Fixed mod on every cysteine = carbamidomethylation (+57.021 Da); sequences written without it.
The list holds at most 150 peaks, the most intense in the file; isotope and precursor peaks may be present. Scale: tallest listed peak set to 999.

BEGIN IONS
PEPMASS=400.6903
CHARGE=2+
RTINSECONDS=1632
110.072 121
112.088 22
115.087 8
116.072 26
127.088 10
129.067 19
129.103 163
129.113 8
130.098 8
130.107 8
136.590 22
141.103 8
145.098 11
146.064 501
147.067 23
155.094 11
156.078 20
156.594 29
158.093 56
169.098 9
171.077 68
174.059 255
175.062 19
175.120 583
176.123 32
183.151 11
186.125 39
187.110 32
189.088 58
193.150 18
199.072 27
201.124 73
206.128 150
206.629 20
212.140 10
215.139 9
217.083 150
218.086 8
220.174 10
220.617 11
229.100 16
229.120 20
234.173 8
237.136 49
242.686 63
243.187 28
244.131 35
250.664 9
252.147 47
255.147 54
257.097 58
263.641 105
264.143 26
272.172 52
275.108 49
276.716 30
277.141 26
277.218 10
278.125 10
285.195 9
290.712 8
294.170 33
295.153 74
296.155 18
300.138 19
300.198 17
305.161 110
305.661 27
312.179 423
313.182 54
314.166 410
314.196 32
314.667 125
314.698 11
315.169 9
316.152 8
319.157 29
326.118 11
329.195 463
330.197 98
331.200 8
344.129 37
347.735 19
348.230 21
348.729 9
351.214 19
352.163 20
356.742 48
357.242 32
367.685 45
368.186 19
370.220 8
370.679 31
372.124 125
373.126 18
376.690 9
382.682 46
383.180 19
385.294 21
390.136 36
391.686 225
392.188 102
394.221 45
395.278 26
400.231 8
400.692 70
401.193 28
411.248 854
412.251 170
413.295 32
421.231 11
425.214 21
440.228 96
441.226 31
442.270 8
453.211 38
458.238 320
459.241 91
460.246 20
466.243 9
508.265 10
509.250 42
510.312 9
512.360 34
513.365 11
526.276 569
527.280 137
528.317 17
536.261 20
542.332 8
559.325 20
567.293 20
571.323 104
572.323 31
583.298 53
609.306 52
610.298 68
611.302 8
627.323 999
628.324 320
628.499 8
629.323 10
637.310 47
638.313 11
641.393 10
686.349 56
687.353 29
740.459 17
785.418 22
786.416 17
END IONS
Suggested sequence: [Acetyl]-MTDVHR [firm, 99%]
Error: +1.7 ppm | Bond coverage: 5 of 5 | Protein: Non-structural maintenance of chromosomes element 1 homolog (NSMCE1, Q8WV22) | Precursor neutral mass: 799.366 Da
Fragment assignments: 175.120 y1+; 312.179 y2+; 411.248 y3+; 526.276 y4+; 263.641 y4++; 627.323 y5+; 314.166 y5++; 174.059 b1+; 275.108 b2+; 390.136 b3+; 158.093 y1-NH3+; 294.170 y2-H2O+; 295.153 y2-NH3+; 394.221 y3-NH3+; 508.265 y4-H2O+; 509.250 y4-NH3+; 610.298 y5-NH3+; 305.161 y5-H2O++; 257.097 b2-H2O+; 372.124 b3-H2O+; 146.064 a1+; 391.686 parent-H2O++; 400.692 parent++; 189.088 TD-CO internal; 199.072 TD-H2O internal; 217.083 TD internal; 237.136 VH internal; 316.152 TDV internal; 352.163 DVH internal; 453.211 TDVH internal; 110.072 imm(H); 112.088 imm(R-NH3); 129.113 imm(R); 147.067 a1+ isotope; 175.062 b1+ isotope; 176.123 y1+ isotope; 218.086 TD internal isotope; 264.143 y4++ isotope; 296.155 y2-NH3+ isotope; 305.661 y5-H2O++ isotope; 313.182 y2+ isotope; 314.667 y5++ isotope; 315.169 y5++ 2nd isotope; 373.126 b3-H2O+ isotope; 392.188 parent-H2O++ isotope; 401.193 parent++ isotope; 412.251 y3+ isotope; 527.280 y4+ isotope; 611.302 y5-NH3+ isotope; 628.324 y5+ isotope; 629.323 y5+ 2nd isotope

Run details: The sample originates from Homo sapiens. The method of fragmentation was HCD.